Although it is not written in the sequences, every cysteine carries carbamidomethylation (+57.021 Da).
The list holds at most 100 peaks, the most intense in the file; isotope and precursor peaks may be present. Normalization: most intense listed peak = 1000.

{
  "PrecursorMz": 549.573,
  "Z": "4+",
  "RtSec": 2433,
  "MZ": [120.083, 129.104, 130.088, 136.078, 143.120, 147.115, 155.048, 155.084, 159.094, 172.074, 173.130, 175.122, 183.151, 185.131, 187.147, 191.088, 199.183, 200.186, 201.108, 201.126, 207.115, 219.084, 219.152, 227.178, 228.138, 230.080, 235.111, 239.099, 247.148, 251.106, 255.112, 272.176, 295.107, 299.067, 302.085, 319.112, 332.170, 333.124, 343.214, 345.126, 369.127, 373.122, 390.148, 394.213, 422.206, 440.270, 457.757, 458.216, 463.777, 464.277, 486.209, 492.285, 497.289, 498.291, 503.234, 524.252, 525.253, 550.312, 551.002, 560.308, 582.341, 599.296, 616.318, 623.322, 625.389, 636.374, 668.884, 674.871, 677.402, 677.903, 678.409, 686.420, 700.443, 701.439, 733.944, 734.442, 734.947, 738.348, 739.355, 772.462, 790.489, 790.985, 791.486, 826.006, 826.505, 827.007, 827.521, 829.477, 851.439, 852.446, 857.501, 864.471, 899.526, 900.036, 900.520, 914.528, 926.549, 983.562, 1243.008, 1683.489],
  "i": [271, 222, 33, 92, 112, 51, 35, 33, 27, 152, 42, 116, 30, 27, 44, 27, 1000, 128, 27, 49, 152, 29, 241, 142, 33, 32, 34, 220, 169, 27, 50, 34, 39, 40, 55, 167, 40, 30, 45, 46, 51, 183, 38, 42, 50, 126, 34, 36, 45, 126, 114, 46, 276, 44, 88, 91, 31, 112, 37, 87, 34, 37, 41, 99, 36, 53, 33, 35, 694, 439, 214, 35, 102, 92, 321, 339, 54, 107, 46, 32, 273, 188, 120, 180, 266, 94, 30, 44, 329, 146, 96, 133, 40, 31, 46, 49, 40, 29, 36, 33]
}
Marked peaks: 175.122 (y1 +R), 272.176 (y2 +P), 343.214 (y3 +A), 440.270 (y4 +P), 497.289 (y5 +G), 625.389 (y6 +K), 772.462 (y7 +F), 900.520 (y8 +Q), 677.402 (y12++), 733.944 (y13++ +L), 790.489 (y14++ +L), 826.006 (y15++ +A), 899.526 (y16++ +M[+15.9949]), 227.178 (b2 +LI), 616.318 (b6), 668.884 (y12-NH3++), 599.296 (b6-NH3), 199.183 (a2), 319.112 (int(GNM[+15.9949])), 332.170 (int(M[+15.9949]AL)), 390.148 (int(GNM[+15.9949]A)), 120.083 (immonium F), 200.186 (a2 iso1), 498.291 (y5 iso1), 677.903 (y12++ iso1), 678.409 (y12++ iso2), 734.442 (y13++ iso1), 734.947 (y13++ iso2), 790.985 (y14++ iso1), 791.486 (y14++ iso2), 826.505 (y15++ iso1), 827.007 (y15++ iso2), 900.036 (y16++ iso1)
Leading candidate: LIGNM[+15.9949]ALLPIRSQFKGPAPR
Confidence: confident, 99%
Molecular formula: C99H167N29O25S; Calculated mass: 2194.2409 Da; Bonds covered: 14 of 19; Order not fixed by the main ion series: G3-N4, P9-S12
Probably mixed in: FVIDVGYER, 2+, precursor 549.29. Ions: 247.148 (b2), 524.252 (y4), 623.322 (y5), 738.348 (y6), 851.439 (y7)

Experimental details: This sample is of Homo sapiens origin. The enzyme used for digestion was trypsin. Fragmentation mode: HCD.